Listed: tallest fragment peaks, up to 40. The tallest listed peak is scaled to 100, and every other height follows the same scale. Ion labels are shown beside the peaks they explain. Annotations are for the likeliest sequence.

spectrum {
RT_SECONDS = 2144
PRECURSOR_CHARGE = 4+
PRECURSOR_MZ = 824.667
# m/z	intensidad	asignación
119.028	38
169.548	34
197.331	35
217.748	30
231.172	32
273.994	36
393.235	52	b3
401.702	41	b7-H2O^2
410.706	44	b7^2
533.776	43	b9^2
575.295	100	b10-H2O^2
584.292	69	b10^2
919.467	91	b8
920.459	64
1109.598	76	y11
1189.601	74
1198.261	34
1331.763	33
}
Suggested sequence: RVHPDNTVFTYQGDGDLASIGTAEIIHAAAR
Probability: 60%
Precursor neutral mass: 3294.639 Da

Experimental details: organism=Eubacterium maltosivorans. Cleaved with trypsin. Mass spectrometer Orbitrap Exploris 480, fragmentation HCD.